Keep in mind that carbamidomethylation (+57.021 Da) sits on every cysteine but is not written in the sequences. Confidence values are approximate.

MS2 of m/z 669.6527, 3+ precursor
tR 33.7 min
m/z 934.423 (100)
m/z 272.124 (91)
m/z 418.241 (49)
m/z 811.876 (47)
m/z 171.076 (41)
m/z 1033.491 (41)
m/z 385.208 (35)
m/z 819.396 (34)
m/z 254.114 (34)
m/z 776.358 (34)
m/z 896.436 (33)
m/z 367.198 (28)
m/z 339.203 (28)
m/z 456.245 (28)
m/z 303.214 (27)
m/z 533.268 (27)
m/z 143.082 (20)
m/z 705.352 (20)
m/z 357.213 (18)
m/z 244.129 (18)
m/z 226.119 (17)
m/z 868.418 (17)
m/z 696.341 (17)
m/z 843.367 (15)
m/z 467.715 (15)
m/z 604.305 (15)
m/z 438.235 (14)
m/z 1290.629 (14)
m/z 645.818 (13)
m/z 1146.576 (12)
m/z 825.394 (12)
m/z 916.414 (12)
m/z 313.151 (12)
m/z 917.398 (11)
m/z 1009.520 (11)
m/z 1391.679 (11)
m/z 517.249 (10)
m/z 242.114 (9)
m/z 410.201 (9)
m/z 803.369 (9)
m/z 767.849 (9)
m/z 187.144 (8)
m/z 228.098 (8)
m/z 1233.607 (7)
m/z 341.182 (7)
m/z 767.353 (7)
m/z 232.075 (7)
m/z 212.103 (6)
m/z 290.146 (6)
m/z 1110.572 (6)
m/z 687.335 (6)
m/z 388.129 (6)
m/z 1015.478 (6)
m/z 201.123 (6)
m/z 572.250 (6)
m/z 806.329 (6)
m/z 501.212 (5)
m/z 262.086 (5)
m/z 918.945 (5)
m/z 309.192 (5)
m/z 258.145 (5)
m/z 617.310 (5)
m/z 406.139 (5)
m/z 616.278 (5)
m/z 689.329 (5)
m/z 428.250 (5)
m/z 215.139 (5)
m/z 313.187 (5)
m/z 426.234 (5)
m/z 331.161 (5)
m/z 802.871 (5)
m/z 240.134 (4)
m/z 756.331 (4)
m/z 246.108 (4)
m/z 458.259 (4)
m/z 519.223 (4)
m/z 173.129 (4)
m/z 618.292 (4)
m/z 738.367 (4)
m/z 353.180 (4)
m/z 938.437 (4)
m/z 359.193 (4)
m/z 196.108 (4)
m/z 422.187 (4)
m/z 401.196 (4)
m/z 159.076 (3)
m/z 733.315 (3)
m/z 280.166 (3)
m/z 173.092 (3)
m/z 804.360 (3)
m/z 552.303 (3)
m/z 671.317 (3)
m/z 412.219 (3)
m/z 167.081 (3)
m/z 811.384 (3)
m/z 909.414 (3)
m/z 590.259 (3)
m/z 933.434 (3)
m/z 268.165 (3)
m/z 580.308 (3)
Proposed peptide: AAQ(deam)IASSPRTEDCVGCKR 65%
Peak annotations: 272.124 b3, 811.876 y14 2+, 385.208 b4, 254.114 b3-H2O, 776.358 y13 2+, 367.198 b4-H2O, 456.245 b5, 303.214 y2, 143.082 b2, 357.213 a4, 244.129 a3, 868.418 y15 2+, 438.235 b5-H2O, 803.369 y14-H2O 2+ iso1, 767.849 y13-H2O 2+ iso1, 228.098 internal ASS-H2O, 767.353 y13-H2O 2+, 428.250 a5, 802.871 y14-H2O 2+, 246.108 internal ASS, 359.193 internal IASS

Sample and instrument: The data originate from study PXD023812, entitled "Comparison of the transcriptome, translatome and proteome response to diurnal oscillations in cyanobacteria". Species: Synechocystis sp. PCC 6803 substr. GT-I. Experimental condition: strain: PCC 6803 substrain GT-I; material: cells; medium: BG-11; setting: turbidostat photobioreactor, artificial day-night light regime, 7% CO2. The digesting enzyme was trypsin. MS instrument: Q Exactive HF | fragmentation: HCD.